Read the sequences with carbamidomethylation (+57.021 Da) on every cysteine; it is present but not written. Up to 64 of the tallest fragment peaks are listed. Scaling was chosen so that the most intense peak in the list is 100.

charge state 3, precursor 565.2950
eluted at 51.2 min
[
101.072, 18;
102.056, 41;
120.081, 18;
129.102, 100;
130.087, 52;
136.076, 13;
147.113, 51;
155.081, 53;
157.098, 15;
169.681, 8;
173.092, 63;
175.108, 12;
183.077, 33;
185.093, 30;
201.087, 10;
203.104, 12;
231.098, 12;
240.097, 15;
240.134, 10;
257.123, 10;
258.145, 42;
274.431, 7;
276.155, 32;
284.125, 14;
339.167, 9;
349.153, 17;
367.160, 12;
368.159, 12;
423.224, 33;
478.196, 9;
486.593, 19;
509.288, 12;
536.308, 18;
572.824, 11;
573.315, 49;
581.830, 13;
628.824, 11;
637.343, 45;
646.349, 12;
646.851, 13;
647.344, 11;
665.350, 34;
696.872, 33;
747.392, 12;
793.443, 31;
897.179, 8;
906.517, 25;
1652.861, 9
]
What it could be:
1) EATTEQQLKELFEK (prob. 99%)
Calculated monoisotopic mass: 1692.8570 Da
Precursor mass error: +3.6 ppm
Bond coverage: 11 of 13
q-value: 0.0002
Species: Homo sapiens
Measured neutral mass: 1692.863 Da
Order taken from the database: E1-A2
Marked peaks:
  147.113 y1
  276.155 y2
  423.224 y3
  536.308 y4
  665.350 y5
  793.443 y6
  906.517 y7
  581.830 y9++
  646.349 y10++
  696.872 y11++
  747.392 y12++
  201.087 b2
  129.102 y1-H2O
  130.087 y1-NH3
  258.145 y2-H2O
  647.344 y5-H2O
  509.288 y8-NH3++
  572.824 y9-H2O++
  573.315 y9-NH3++
  637.343 y10-H2O++
  183.077 b2-H2O
  284.125 b3-H2O
  102.056 a1
  173.092 a2
  175.108 TT-CO internal
  185.093 TT-H2O internal
  203.104 TT internal
  231.098 TE internal
  257.123 QQ internal
  101.072 Q immonium
  120.081 F immonium
  646.851 y10++ iso1

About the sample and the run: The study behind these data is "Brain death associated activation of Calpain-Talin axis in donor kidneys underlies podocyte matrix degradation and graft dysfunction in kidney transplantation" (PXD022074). The sample derives from Homo sapiens. The sample: run type: fraction series; material: kidney cortex biopsy, pooled; fraction: gel slice 15. Digest: trypsin. The spectra were recorded on Q Exactive HF.